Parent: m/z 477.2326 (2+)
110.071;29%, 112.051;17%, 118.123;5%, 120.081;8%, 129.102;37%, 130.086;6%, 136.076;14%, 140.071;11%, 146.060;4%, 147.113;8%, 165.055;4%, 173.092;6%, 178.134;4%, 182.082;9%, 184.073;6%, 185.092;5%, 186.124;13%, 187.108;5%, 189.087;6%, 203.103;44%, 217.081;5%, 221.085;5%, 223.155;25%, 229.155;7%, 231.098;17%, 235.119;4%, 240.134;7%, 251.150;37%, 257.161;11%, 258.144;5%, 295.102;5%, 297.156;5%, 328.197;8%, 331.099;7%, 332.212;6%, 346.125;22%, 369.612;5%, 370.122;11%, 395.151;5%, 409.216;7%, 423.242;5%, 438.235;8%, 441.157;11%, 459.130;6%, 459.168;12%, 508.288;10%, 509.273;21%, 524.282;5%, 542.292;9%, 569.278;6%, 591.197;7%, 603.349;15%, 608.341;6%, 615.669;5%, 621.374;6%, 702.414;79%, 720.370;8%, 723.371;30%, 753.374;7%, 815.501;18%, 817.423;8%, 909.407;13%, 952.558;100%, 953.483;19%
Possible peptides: {"TEDVAGKAY": "99%"}
Mods: none; Matched intensity: 20%; Cleavages seen: 5 of 8; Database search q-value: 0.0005; Precursor neutral mass: 952.451 Da; Stretches of unproven order: T1-E2, G6-A8
Ions assigned:
136.076: imm. Y
182.082: y1
203.103: a2
231.098: b2
346.125: b3
438.235: y4
509.273: y5
608.341: y6
723.371: y7

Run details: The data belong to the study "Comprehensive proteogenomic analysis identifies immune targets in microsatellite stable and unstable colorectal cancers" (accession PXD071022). Organism of origin: Homo sapiens. The sample: material: primary tumor tissue (sigmoid colon); clinical group: colon adenocarcinoma; extract: HLA class I peptides (W6/32 immunoprecipitation). No protease step here; the peptides were measured undigested. Recorded on Orbitrap Ascend.